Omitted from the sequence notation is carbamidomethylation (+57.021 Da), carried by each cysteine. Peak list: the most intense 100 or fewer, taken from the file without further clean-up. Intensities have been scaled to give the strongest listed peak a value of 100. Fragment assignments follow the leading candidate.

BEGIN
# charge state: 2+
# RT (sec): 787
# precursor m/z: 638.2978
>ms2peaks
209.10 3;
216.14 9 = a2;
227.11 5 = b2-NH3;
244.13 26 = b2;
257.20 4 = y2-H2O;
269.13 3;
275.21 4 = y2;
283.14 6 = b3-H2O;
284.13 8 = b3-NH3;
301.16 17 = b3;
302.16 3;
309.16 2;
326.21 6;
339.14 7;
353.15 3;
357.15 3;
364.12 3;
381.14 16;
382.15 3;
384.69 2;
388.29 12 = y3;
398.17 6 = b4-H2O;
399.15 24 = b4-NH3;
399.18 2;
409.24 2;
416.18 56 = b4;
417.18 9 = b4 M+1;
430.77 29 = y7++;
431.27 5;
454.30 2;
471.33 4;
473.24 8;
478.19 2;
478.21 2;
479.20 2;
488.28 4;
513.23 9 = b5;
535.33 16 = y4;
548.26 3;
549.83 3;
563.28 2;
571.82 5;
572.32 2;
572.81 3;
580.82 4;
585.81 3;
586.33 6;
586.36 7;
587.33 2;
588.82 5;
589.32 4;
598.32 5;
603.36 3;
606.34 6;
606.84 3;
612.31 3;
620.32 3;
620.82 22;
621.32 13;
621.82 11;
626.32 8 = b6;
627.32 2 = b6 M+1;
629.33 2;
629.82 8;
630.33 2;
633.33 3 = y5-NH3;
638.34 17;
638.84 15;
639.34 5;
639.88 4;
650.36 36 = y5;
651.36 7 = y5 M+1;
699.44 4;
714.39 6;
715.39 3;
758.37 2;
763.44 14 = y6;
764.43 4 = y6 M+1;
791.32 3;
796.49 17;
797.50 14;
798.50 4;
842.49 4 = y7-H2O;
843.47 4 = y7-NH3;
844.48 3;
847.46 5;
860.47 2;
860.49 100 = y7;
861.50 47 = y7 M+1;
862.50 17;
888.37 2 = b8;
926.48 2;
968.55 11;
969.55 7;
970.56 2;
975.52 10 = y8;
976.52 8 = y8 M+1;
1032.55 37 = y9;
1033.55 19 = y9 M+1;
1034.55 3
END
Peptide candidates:
1. DQGDPIDM[+15.9949]LQK (almost certain, 99%)
Elemental formula: C52H86N14O21S | Calculated mass: 1274.5813 Da | Error: -0.2 ppm | Share of listed intensity explained: 60% | Bond coverage: 8 of 10 | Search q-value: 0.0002 | Protein's organism: Saccharomyces cerevisiae | Residues whose order the peaks leave open: D1-Q2, Q10-K11

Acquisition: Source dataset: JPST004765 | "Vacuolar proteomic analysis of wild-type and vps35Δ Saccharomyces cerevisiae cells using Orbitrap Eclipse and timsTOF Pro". The biological source of the sample is Saccharomyces cerevisiae. Recorded for this sample: strain: BY4741; material: isolated vacuoles; genotype: wild type; time: stationary phase. Peptides were generated by digestion with trypsin. Fragment masses are of low resolution, good to about 0.5 m/z.